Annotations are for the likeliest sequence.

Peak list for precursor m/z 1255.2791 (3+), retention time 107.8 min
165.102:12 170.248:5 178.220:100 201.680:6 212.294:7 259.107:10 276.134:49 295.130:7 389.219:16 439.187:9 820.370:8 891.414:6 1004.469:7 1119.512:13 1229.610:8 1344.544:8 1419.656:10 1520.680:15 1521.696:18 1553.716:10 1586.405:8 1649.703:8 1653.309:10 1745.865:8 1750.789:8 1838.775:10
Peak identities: 295.130 -> y2, 439.187 -> y4, 820.370 -> y7, 891.414 -> y8, 1004.469 -> y9, 1119.512 -> y10, 1419.656 -> y12, 1520.680 -> y13, 1649.703 -> y14, 1750.789 -> y15, 276.134 -> b2, 389.219 -> b3, 259.107 -> b2-NH3, 1521.696 -> y13 iso1
ID: FQIATVTEK(+114.04)GVEIEGPLSTETNWDIAHMISGFE [fairly high]
Chemical formula: C167H255N41O56S | Precursor error: +1.8 ppm | Bond coverage: 12 of 32 | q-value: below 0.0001 | Protein match: Proteasome subunit beta type-4 (PSMB4, P28070) | Residues whose order the peaks leave open: F1-Q2, A4-S18, N22-W23, H27-I29, S30-G31, F32-E33

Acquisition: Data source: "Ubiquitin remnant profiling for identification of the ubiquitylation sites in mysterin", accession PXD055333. The biological source of the sample is Homo sapiens. The sample: strain: HEK293T; material: cells; genotype: mysterin RING finger and RZ finger mutant (H4014N/H4509A) overexpression; extract: K-ε-GG ubiquitin remnant peptide enrichment. Enzyme: trypsin. The peptide ions were fragmented by HCD; the mass spectrometer was Orbitrap Fusion Lumos.